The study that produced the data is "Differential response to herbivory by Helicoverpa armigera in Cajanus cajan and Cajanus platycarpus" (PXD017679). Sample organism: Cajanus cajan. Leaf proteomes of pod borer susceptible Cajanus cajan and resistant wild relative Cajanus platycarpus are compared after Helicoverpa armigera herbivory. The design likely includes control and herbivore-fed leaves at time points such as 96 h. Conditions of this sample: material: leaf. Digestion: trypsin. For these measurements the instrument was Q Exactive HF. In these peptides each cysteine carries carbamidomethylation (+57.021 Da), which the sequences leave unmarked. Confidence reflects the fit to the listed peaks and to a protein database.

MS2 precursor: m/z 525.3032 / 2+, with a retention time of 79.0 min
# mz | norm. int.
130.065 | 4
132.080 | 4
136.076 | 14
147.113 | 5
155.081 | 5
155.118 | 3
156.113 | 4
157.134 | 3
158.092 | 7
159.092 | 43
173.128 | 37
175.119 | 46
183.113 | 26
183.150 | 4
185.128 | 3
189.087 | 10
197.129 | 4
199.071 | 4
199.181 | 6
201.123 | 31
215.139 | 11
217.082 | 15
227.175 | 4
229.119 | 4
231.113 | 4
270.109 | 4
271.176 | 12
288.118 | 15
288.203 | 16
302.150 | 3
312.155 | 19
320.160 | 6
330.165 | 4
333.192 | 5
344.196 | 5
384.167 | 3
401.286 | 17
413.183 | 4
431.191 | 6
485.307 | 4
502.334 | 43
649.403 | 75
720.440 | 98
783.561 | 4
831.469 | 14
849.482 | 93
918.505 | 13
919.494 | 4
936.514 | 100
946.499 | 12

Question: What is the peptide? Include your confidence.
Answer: {"LSEAFTLLR": 0.99}

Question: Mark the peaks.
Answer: y1 +R at 175.119, y2 +L at 288.203, y3 +L at 401.286, y4 +T at 502.334, y5 +F at 649.403, y6 +A at 720.440, y7 +E at 849.482, y8 +S at 936.514, b2 +LS at 201.123, b3 +E at 330.165, y1-17 at 158.092, y2-17 at 271.176, y4-17 at 485.307, y7-18 at 831.469, y8-18 at 918.505, y8-17 at 919.494, b2-18 at 183.113, b3-18 at 312.155, a2 at 173.128, int. SE-28 at 189.087, int. TL-18 at 197.129, int. SE-18 at 199.071, int. LL-28 at 199.181, int. TL at 215.139, int. SE at 217.082, int. LL at 227.175, int. SEA-18 at 270.109, int. SEA at 288.118, int. AFT-18 at 302.150, int. AFT at 320.160

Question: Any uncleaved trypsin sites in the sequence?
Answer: None were missed.

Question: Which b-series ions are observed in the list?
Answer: b2 and b3.

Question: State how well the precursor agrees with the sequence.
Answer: The computed m/z is 525.3031; the error is therefore +0.1 ppm.